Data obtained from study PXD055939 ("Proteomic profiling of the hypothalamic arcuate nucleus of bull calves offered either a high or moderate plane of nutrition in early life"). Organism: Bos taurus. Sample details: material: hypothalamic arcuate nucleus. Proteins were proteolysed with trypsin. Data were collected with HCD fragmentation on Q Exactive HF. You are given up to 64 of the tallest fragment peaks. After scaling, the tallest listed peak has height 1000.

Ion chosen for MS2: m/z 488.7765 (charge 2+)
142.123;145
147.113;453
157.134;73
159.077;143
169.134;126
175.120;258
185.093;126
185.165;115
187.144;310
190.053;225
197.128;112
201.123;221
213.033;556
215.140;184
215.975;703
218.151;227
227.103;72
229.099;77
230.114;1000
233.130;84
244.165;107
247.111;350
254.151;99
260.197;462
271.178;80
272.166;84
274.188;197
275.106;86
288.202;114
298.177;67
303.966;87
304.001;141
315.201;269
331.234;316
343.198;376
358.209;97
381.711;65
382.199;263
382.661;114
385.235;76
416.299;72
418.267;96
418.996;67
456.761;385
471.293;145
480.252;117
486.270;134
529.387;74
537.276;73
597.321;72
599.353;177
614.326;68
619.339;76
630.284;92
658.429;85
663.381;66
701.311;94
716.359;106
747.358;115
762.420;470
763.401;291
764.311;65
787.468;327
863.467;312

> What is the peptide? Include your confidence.
ITYLQNPK, probability 99%

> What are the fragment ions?
147.113 [y1], 244.165 [y2], 358.209 [y3], 486.270 [y4], 599.353 [y5], 762.420 [y6], 381.711 [y6^2], 863.467 [y7], 215.140 [b2], 619.339 [b5], 197.128 [b2-H2O], 716.359 [b6-NH3], 187.144 [a2]

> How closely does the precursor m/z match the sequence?
Error -0.5 ppm vs. calculated m/z 488.7767.

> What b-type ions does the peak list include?
b2 and b5.

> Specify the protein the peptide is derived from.
Alpha-(1,6)-fucosyltransferase (FUT8, Q9N0W2), residues 195 to 202.

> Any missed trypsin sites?
Zero.